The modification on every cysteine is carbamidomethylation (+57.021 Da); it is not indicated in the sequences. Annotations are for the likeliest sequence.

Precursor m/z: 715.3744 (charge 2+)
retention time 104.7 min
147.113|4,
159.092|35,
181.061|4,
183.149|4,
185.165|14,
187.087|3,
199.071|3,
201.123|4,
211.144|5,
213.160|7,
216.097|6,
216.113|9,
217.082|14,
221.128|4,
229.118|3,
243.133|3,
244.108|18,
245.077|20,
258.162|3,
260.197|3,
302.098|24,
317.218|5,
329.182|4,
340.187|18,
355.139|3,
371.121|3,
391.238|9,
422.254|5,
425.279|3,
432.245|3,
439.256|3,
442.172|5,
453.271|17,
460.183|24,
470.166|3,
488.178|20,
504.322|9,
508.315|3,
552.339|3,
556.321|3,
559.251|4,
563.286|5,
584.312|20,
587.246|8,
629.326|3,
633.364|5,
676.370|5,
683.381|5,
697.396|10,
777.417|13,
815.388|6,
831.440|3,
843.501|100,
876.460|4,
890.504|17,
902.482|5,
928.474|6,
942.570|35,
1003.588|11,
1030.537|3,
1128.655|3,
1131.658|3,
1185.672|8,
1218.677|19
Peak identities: {"y1": 147.113, "y2": 260.197, "y3": 391.238, "y4": 504.322, "y5": 633.364, "y7": 843.501, "y7^2+": 422.254, "y8": 942.570, "y9": 1128.655, "y10": 1185.672, "b2": 245.077, "b3": 302.098, "b4": 488.178, "b5": 587.246, "b4-H2O": 470.166, "a2": 217.082, "a4": 460.183, "a5": 559.251, "internal-PL-CO": 183.149, "internal-PL": 211.144, "internal-GW-CO": 216.113, "internal-LE": 243.133, "internal-GW": 244.108, "internal-PLE": 340.187, "internal-VPLE": 439.256, "internal-PLEI": 453.271, "internal-PLEIM": 584.312, "internal-PLEIMI": 697.396, "immonium W": 159.092}
Best hit: DEGWVPLEIMIK
Assignment confidence: 99%
Precursor error: +1.4 ppm | Bonds covered: 9 of 11 | Protein match: Lupus La protein (SSB, P05455) | Neutral mass: 1428.734 Da

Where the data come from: The material is from Homo sapiens. Conditions of this sample: strain: NB4; material: cells; medium: RPMI-1640; method: label-free nanoLC-MS/MS, Q Exactive, Top10 HCD. The technique used to fragment the peptides was HCD.